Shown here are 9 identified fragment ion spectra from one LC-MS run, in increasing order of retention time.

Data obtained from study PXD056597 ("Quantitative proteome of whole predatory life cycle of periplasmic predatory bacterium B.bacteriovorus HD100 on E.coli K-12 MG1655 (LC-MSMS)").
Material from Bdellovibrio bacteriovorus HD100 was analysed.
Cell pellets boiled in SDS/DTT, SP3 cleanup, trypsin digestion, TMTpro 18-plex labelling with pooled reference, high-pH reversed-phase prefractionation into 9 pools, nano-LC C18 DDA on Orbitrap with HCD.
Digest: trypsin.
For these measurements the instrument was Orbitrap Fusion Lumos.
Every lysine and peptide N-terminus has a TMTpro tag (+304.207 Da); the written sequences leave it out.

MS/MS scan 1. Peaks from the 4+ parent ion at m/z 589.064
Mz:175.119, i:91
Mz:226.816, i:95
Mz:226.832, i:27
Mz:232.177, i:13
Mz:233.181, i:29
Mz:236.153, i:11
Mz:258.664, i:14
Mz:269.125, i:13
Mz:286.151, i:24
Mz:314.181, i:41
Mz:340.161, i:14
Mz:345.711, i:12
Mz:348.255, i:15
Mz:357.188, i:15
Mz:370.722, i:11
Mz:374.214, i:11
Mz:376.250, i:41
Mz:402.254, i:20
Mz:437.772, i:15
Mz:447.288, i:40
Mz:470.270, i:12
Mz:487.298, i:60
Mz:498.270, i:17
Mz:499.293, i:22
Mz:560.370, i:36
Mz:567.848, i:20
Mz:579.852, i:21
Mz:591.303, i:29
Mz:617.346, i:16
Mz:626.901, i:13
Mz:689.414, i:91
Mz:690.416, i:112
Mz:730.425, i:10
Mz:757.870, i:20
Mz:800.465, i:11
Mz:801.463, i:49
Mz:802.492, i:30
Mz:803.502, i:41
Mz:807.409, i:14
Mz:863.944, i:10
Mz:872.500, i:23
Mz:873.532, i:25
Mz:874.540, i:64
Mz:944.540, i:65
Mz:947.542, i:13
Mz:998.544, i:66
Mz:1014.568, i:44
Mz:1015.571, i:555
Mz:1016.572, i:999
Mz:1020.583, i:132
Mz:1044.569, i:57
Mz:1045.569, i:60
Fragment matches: 175.119: y1+ +R, 498.270: y8++, 591.303: y10++ +AD, 757.870: y13++ +AFD, 807.409: y14++ +V, 863.944: y15++ +L, 499.293: b2+ +GH, 314.181: b3++ +Q, 370.722: b4++ +L
Possible sequences:
1) GHQLVAFDADHIRPTTDR 90%
Chemical formula: C96[13C]7H162N30[15N]2O31; Bond coverage: 7 of 17; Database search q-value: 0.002; Species: Bdellovibrio bacteriovorus
Likely also present: AAIELAQR/2 at m/z 588.36, with 374.214: y3+, 447.288: b2+, 487.298: y4+, 560.370: b3+, 689.414: b4+, 800.465: y7+, 802.492: b5+, 873.532: b6+

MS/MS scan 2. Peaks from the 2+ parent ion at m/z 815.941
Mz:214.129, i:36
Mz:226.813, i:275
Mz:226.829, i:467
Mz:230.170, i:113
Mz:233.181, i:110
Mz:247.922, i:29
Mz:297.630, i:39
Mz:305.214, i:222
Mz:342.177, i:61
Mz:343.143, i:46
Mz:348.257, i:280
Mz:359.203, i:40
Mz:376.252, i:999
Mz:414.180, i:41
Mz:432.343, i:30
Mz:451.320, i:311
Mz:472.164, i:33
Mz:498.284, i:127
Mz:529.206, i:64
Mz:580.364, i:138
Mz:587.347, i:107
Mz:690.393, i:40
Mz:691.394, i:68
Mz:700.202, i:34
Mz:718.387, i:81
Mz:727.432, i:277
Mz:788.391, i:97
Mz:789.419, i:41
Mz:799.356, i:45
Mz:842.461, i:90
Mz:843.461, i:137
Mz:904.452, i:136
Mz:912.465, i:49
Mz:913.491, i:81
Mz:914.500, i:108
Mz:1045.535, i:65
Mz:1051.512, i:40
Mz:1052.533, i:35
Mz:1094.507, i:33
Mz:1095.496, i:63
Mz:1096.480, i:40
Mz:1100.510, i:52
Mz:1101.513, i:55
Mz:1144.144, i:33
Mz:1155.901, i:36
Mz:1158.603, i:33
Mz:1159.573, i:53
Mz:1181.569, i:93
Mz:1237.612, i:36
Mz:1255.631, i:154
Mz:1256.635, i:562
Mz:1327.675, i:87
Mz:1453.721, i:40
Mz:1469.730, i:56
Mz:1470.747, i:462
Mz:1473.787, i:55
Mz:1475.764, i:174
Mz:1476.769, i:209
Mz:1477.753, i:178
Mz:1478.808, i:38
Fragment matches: 451.320: y1+ +K, 580.364: y2+ +E, 727.432: y3+ +F, 842.461: y4+ +D, 913.491: y5+ +A, 1255.631: y8+ +PNM, 376.252: b1+ +A, 587.347: b3+ +PN, 718.387: b4+ +M, 789.419: b5+ +A, 904.452: b6+ +D, 1051.512: b7+ +F, 1237.612: y8-H2O+, 348.257: a1+, 690.393: a4+, 343.143: int PNM, 414.180: int PNMA, 529.206: int PNMAD, 305.214: cleaved tag
Possible sequences:
1) APNMADFEK 99%
Chemical formula: C60[13C]14H117N13[15N]4O21S; Bond coverage: 7 of 8; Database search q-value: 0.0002; Species: Bdellovibrio bacteriovorus

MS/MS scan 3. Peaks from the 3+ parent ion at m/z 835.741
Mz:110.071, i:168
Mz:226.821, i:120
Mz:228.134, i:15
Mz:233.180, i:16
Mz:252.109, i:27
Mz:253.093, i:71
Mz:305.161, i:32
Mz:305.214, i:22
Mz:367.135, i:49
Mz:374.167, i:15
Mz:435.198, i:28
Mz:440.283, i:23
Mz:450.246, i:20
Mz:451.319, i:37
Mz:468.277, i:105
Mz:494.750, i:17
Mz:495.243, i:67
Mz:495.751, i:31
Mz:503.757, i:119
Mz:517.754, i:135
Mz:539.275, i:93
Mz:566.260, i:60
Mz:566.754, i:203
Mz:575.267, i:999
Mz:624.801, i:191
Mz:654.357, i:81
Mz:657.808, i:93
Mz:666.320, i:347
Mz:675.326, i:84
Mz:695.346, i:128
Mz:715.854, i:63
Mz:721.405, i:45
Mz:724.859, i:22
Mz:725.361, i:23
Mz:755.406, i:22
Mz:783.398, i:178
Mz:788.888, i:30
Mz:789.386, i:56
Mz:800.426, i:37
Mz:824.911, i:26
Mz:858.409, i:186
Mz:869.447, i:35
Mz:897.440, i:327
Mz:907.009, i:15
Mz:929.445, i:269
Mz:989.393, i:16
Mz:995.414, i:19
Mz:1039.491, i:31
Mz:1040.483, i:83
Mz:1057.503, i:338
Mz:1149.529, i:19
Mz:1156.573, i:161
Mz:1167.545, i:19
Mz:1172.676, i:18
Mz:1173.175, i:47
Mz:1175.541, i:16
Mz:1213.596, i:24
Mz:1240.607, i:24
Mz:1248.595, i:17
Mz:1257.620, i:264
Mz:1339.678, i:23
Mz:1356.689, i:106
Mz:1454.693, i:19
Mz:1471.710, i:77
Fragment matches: 450.246: y3+ +QFR, 695.346: y6+ +SSA, 858.409: y7+ +Y, 929.445: y8+ +A, 1057.503: y9+ +Q, 1156.573: y10+ +V, 1257.620: y11+ +T, 1356.689: y12+ +V, 1471.710: y13+ +D, 468.277: b1+ +Y, 654.357: b2+ +W, 783.398: b3+ +E, 897.440: b4+ +N, 517.754: b5++ +H, 1149.529: b6+ +D, 575.267: b6++, 1248.595: b7+ +V, 624.801: b7++, 675.326: b8++ +T, 724.859: b9++ +V, 788.888: b10++ +Q, 305.161: y2-NH3+, 1039.491: y9-H2O+, 1040.483: y9-NH3+, 1454.693: y13-NH3+, 566.260: b6-H2O++, 566.754: b6-NH3++, 666.320: b8-H2O++, 715.854: b9-H2O++, 440.283: a1+, 755.406: a3+, 869.447: a4+, 228.134: int VQ, 252.109: int NH, 253.093: int HD, 367.135: int NHD, 374.167: int SSAQ, 110.071: H immonium, 305.214: cleaved tag, 725.361: b9++ iso1, 789.386: b10++ iso1
Possible sequences:
1) YWENHDVTVQAYSSAQFR 99%
Chemical formula: C107[13C]7H162N28[15N]2O34; Bond coverage: 13 of 17; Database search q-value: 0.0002; Species: Bdellovibrio bacteriovorus

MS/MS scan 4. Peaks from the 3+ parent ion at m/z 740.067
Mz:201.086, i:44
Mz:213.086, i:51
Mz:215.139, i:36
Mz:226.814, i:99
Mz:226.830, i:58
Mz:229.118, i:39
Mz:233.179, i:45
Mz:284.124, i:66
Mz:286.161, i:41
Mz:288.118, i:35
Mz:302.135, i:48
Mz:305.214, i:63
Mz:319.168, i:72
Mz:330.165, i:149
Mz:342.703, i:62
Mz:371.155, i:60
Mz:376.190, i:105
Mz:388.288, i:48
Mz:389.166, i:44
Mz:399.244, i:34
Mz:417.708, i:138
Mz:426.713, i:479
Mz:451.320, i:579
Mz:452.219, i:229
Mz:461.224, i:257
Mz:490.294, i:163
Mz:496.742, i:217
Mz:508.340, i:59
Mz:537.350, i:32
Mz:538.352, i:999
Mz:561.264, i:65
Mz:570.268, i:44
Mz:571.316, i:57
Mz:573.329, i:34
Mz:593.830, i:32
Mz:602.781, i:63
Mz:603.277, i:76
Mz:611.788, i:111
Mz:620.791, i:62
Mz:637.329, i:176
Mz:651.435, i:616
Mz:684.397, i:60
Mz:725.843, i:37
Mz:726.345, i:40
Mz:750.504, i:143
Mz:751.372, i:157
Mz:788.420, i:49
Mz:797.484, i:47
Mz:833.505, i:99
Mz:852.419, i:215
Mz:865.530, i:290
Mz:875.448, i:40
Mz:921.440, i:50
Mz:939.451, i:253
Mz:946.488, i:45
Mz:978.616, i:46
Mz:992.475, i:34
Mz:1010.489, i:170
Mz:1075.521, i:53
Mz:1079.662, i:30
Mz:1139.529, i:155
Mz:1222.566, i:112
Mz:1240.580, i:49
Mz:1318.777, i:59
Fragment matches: 451.320: y1+ +K, 538.352: y2+ +S, 651.435: y3+ +L, 750.504: y4+ +V, 865.530: y5+ +D, 978.616: y6+ +I, 1079.662: y7+ +T, 490.294: b2+ +GQ, 637.329: b3+ +M[Oxidation], 751.372: b4+ +N, 852.419: b5+ +T, 939.451: b6+ +S, 1010.489: b7+ +A, 1139.529: b8+ +E, 1240.580: b9+ +T, 573.329: b3-CH4SO+, 788.420: b5-CH4SO+, 875.448: b6-CH4SO+, 921.440: b6-H2O+, 946.488: b7-CH4SO+, 992.475: b7-H2O+, 1222.566: b9-H2O+, 201.086: int AE, 215.139: int TI, 229.118: int ID, 284.124: int AET-H2O, 288.118: int SAE, 302.135: int AET, 330.165: int TID, 389.166: int TSAE, 305.214: cleaved tag
Possible sequences:
1) GQM[Oxidation]NTSAETIDVLSK 99%
Chemical formula: C81[13C]14H162N20[15N]4O33S; Bond coverage: 13 of 14; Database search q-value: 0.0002; Species: Bdellovibrio bacteriovorus

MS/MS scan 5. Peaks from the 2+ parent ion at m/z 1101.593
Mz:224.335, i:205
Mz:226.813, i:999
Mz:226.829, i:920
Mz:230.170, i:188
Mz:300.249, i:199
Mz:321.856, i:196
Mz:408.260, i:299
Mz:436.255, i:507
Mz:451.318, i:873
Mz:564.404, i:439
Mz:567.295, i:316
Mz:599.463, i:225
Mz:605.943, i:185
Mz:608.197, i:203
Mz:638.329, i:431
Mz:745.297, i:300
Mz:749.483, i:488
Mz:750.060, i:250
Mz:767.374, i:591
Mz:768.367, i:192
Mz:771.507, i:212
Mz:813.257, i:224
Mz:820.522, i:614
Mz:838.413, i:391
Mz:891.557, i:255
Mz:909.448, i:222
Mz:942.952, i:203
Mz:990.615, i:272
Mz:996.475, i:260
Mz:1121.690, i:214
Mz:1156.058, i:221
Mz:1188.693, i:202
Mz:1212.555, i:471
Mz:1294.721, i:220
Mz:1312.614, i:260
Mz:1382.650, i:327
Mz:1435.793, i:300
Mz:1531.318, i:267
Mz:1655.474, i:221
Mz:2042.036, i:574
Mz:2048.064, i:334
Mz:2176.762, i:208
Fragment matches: 451.318: y1+ +K, 564.404: y2+ +I, 749.483: y4+ +GQ, 820.522: y5+ +A, 891.557: y6+ +A, 990.615: y7+ +V, 1435.793: y12+, 436.255: b1+ +M, 567.295: b2+ +M, 638.329: b3+ +A, 767.374: b4+ +E, 838.413: b5+ +A, 909.448: b6+ +A, 996.475: b7+ +S, 1212.555: b9+ +TD, 1382.650: b11+ +VA, 1188.693: y9-H2O+, 408.260: a1+
Possible sequences:
1) MMAEAASTDVAAGQIK 99%
Chemical formula: C81[13C]14H162N20[15N]4O30S2; Bond coverage: 13 of 15; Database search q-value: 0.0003; Species: Bdellovibrio bacteriovorus

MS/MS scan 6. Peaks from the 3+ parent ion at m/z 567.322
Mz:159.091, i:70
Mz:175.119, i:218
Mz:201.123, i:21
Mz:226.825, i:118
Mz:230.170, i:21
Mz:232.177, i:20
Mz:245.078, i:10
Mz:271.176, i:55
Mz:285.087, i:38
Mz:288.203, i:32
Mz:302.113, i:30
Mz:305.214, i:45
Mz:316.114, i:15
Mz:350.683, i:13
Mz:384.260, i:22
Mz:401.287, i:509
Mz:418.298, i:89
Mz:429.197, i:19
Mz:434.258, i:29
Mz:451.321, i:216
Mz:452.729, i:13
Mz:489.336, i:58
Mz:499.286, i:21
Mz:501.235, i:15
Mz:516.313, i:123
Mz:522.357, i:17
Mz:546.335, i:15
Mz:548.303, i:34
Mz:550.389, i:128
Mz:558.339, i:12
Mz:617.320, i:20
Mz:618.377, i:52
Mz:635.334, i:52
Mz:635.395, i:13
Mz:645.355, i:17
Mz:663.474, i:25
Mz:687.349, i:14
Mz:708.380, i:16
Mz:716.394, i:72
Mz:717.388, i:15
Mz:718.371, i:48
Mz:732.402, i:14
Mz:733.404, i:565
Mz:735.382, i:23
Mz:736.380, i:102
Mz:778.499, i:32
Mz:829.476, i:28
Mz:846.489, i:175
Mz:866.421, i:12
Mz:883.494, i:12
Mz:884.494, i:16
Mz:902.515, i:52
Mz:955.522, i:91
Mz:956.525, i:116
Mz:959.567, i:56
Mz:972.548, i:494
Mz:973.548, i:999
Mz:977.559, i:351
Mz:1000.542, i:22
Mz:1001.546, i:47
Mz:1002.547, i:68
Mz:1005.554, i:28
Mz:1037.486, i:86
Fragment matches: 451.321: y1+ +K, 550.389: y2+ +V, 663.474: y3+ +L, 778.499: y4+ +D, 434.258: b1+ +E, 548.303: b2+ +N, 635.334: b3+ +S, 736.380: b4+ +T, 1037.486: b6+ +WD, 617.320: b3-H2O+, 718.371: b4-H2O+, 159.091: W immonium, 305.214: cleaved tag
Possible sequences:
1) ENSTWDLVK 90%
Chemical formula: C64[13C]14H124N14[15N]4O23; Bond coverage: 8 of 8; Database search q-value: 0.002; Species: Bdellovibrio bacteriovorus

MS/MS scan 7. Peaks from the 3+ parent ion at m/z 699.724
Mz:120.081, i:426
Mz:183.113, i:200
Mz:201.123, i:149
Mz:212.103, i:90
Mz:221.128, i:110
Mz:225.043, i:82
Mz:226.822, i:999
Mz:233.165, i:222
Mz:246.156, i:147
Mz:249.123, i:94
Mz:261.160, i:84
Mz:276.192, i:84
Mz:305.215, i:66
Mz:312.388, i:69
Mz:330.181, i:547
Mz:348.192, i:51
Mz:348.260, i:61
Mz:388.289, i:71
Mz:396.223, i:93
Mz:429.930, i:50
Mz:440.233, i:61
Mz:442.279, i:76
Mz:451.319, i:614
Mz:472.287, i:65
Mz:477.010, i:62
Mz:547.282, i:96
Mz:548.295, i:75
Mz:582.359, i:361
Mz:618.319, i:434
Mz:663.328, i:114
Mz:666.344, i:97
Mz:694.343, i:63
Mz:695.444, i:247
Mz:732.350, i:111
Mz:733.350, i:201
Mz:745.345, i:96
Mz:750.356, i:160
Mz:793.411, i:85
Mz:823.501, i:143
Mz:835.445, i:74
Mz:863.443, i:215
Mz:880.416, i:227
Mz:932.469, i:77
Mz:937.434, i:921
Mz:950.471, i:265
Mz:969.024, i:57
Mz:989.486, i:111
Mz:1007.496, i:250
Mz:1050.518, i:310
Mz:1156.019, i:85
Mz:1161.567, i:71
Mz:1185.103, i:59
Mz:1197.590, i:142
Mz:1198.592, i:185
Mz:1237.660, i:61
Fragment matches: 451.319: y1+ +K, 582.359: y2+ +M, 695.444: y3+ +L, 823.501: y4+ +Q, 548.295: b2+ +NE, 663.328: b3+ +D, 750.356: b4+ +S, 863.443: b5+ +I, 950.471: b6+ +S, 1007.496: b7+ +G, 1161.567: b9+ +PG, 732.350: b4-H2O+, 932.469: b6-H2O+, 989.486: b7-H2O+, 835.445: a5+, 212.103: int GPG, 396.223: int PGIQ, 305.215: cleaved tag
Possible sequences:
1) NEDSISGPGIQLMK 99%
Chemical formula: C78[13C]14H155N19[15N]4O29S; Bond coverage: 11 of 13; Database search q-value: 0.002; Species: Bdellovibrio bacteriovorus

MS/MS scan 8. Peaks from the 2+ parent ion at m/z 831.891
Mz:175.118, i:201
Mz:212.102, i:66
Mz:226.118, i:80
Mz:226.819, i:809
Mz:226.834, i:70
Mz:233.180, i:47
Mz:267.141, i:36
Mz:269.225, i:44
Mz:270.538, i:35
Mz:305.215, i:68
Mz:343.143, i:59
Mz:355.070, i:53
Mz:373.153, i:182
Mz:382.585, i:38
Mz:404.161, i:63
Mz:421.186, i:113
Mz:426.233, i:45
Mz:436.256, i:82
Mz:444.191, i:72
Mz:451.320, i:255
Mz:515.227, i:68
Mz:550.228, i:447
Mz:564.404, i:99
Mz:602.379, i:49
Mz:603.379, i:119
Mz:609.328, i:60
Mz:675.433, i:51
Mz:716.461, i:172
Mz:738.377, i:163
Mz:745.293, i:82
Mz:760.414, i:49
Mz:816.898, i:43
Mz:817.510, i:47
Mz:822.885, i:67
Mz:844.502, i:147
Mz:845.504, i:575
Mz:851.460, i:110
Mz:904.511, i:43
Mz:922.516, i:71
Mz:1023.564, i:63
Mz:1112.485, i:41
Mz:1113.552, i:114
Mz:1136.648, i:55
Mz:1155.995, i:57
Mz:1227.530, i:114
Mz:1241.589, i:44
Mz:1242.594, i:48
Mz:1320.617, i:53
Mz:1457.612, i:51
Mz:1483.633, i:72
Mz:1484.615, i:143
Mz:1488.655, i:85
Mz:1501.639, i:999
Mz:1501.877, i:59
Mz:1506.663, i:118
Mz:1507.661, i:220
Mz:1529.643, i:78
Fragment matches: 175.118: y1+ +R, 421.186: y3+ +MD, 550.228: y4+ +E, 1227.530: y10+, 436.256: b1+ +M, 738.377: b4+ +TSN, 851.460: b5+ +I, 1113.552: b7+ +FD, 1242.594: b8+ +E, 1488.655: b10+ +MD, 404.161: y3-NH3+, 822.885: prec-H2O++, 305.215: cleaved tag
Possible sequences:
1) MTSNIFDEMDR 99%
Chemical formula: C63[13C]7H112N16[15N]2O24S2; Bond coverage: 6 of 10; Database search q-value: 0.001; Species: Bdellovibrio bacteriovorus
Likely also present: INALEPQM[Oxidation]AALTDDQLK/3 at m/z 832.46, with 451.320: y1+, 564.404: y2+, 603.379: b3+, 716.461: b4+, 845.504: b5+, 922.516: y5+, 1023.564: y6+, 1136.648: y7+

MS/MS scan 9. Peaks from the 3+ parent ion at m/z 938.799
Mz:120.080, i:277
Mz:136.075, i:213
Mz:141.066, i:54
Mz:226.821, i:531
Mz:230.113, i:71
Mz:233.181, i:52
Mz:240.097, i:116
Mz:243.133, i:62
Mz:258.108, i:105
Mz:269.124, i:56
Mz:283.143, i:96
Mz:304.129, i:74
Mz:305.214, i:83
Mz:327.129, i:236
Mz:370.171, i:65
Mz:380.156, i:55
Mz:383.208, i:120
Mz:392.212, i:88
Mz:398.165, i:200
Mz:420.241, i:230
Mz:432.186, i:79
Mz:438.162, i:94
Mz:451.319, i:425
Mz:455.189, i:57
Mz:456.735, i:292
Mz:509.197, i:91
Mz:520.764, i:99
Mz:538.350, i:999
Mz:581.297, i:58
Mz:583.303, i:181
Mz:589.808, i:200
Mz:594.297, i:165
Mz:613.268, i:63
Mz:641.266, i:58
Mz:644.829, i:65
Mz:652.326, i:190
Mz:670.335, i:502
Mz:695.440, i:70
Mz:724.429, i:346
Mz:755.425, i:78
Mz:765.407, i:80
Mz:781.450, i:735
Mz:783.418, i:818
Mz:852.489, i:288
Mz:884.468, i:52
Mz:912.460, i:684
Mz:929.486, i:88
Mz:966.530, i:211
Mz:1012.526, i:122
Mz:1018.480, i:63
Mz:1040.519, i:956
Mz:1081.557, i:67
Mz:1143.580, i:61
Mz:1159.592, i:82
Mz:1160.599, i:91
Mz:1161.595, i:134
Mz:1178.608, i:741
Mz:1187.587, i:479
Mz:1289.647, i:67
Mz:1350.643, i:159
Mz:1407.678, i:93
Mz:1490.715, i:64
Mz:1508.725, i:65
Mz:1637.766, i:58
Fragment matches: 451.319: y1+ +K, 538.350: y2+ +S, 724.429: y3+ +W, 781.450: y4+ +G, 852.489: y5+ +A, 966.530: y6+ +N, 1081.557: y7+ +D, 1178.608: y8+ +P, 589.808: y8++, 420.241: b1+ +D, 583.303: b2+ +Y, 670.335: b3+ +S, 783.418: b4+ +L, 912.460: b5+ +E, 1040.519: b6+ +Q, 1187.587: b7+ +F, 1350.643: b8+ +Y, 1407.678: b9+ +G, 1508.725: b10+ +T, 1160.599: y8-H2O+, 581.297: y8-NH3++, 1289.647: y9-NH3+, 644.829: y9-H2O++, 652.326: b3-H2O+, 765.407: b4-H2O+, 1490.715: b10-H2O+, 755.425: a4+, 884.468: a5+, 1012.526: a6+, 1159.592: a7+, 230.113: int TQ, 240.097: int EQ-H2O, 243.133: int LE, 258.108: int EQ, 327.129: int PDN, 398.165: int PDNA, 455.189: int QPDN, 641.266: int PDNAGW, 120.080: F immonium, 136.075: Y immonium, 305.214: cleaved tag
Possible sequences:
1) DYSLEQFYGTQPDNAGWSK 99%
Chemical formula: C115[13C]14H186N26[15N]4O40; Bond coverage: 18 of 18; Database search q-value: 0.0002; Species: Bdellovibrio bacteriovorus